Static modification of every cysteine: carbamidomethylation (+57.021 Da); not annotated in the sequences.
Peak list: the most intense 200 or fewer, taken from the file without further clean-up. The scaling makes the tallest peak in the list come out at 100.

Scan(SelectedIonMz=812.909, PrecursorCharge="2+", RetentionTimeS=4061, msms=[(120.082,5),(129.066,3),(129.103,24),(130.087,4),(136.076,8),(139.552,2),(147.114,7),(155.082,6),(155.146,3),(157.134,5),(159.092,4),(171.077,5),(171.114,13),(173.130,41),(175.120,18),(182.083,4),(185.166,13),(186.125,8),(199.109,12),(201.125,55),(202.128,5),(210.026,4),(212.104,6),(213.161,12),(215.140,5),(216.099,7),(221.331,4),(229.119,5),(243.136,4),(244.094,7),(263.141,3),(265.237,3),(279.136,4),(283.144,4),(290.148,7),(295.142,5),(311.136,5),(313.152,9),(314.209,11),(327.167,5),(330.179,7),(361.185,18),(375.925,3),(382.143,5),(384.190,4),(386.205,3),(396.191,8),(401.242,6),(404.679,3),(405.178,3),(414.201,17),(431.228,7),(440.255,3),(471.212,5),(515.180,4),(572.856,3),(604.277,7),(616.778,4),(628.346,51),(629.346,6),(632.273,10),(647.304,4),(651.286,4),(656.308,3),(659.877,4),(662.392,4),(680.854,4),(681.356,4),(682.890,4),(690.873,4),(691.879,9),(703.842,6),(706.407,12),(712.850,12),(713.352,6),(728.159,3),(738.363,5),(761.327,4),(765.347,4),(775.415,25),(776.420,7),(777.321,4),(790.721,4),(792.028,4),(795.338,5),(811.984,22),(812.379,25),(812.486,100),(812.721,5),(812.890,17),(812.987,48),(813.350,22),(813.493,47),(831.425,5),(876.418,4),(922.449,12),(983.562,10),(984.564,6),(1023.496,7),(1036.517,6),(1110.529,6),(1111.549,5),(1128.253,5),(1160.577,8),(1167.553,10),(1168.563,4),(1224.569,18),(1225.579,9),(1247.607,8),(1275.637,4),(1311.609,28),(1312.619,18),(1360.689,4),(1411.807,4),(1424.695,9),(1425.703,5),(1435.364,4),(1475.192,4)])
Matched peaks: 175.120 y1 | 290.148 y2 | 361.185 y3 | 628.346 y6 | 775.415 y7 | 922.449 y8 | 1023.496 y9 | 1110.529 y10 | 1167.553 y11 | 1224.569 y12 | 1311.609 y13 | 656.308 y13++ | 1424.695 y14 | 712.850 y14++ | 201.125 b2 | 314.209 b3 | 401.242 b4 | 1160.577 y12-CH4SO | 604.277 y12-NH3++ | 1247.607 y13-CH4SO | 647.304 y13-H2O++ | 1360.689 y14-CH4SO | 680.854 y14-CH4SO++ | 703.842 y14-H2O++ | 440.255 b5-H2O | 173.130 a2 | 155.082 int. PG | 171.114 int. GI | 185.166 int. VL-CO | 213.161 int. VL | 120.082 Imm-F | 202.128 b2 isotope | 629.346 y6 isotope | 681.356 y14-CH4SO++ isotope | 713.352 y14++ isotope | 776.420 y7 isotope | 1168.563 y11 isotope | 1225.579 y12 isotope | 1312.619 y13 isotope | 1425.703 y14 isotope
Top hit: TVLSGGSTM[+15.9949]FPGIADR
Match confidence: secure, 99%
Mods: oxidation on M9; Calculated mass: 1623.7927 Da; Cleavages seen: 12 of 15

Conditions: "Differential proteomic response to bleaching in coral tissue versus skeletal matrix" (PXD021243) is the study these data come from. Recorded for this sample: organism: Montipora capitata; material: skeletal matrix; treatment: non-bleached. Digested with trypsin. The spectra come from Q Exactive, and fragmentation was by HCD.